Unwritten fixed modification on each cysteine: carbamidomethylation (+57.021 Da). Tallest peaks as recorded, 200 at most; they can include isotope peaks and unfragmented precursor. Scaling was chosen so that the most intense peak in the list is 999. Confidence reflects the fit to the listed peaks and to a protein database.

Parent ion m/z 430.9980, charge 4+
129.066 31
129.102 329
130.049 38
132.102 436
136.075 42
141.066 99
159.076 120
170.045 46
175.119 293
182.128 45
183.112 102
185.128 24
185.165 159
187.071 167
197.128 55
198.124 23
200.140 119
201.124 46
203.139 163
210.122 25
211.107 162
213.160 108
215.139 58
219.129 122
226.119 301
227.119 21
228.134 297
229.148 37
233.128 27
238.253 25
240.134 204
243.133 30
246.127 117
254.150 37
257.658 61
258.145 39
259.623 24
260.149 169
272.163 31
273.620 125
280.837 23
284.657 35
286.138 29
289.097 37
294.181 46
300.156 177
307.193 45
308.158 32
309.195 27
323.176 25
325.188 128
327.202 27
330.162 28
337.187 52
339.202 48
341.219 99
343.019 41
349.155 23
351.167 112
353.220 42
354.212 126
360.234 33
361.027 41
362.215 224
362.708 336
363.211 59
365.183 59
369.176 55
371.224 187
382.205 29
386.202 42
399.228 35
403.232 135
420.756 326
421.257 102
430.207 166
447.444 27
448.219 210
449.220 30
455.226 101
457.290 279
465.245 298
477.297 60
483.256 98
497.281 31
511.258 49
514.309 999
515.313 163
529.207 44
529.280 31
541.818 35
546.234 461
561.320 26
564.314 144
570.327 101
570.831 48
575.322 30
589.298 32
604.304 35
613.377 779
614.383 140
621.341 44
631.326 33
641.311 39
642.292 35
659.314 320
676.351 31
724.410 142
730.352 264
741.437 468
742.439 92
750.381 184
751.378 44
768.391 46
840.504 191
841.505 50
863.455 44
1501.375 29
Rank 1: EKPQVGEIVQVGPGKR
Match confidence: almost certain
Modified residues: none
Elemental formula: C75H129N23O23
Precursor mass error: -0.2 ppm
Explained intensity: 61%
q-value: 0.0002
Order not shown by the fragments: E1-K2, P3-Q4, G14-K15
Peak annotations: int. GE-CO = 159.076, y1 = 175.119, int. IV-CO = 185.165, int. GE = 187.071, int. PQ-CO = 198.124, int. QV-CO = 200.140, int. IV = 213.160, int. EI-CO = 215.139, int. PQ = 226.119, int. QV = 228.134, y4++ = 229.148, b4-H2O++ = 233.128, b2-H2O = 240.134, int. EI = 243.133, int. VGP = 254.150, y5++ = 257.658, b2 = 258.145, y8+++ = 280.837, int. VGE = 286.138, int. GEI = 300.156, y6++ = 307.193, int. PQV = 325.188, a3 = 327.202, b3-H2O = 337.187, int. IVQ = 341.219, int. KPQ = 354.212, y3 = 360.234, y7-NH3++ = 362.708, y7-NH3++ M+1 = 363.211, y7++ = 371.224, int. PQVG = 382.205, y8++ = 420.756, y8++ M+1 = 421.257, y4 = 457.290, b4-H2O = 465.245, y9++ = 477.297, b4 = 483.256, y5-NH3 = 497.281, y5 = 514.309, y5 M+1 = 515.313, y10++ = 541.818, y11-H2O++ = 561.320, b5-H2O = 564.314, y11++ = 570.327, y11++ M+1 = 570.831, y6 = 613.377, y6 M+1 = 614.383, b6-H2O = 621.341, y7-NH3 = 724.410, y7 = 741.437, y7 M+1 = 742.439, b7-H2O = 750.381, b7-H2O M+1 = 751.378, b7 = 768.391, y8 = 840.504, y8 M+1 = 841.505, b8-H2O = 863.455

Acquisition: This sample is of Phormidium sp. OSCR origin. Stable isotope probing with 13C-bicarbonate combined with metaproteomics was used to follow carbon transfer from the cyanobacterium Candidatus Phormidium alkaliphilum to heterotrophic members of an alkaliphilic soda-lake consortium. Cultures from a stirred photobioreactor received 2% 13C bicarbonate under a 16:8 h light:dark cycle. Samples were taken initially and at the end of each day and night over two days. Experimental condition: material: cell pellet; treatment: 13C-bicarbonate (2% 13C); setting: stirred photobioreactor, 16:8 h light:dark. The protein sample was treated with trypsin for digestion. The fragmentation method was HCD, and the measurements were made on Q Exactive.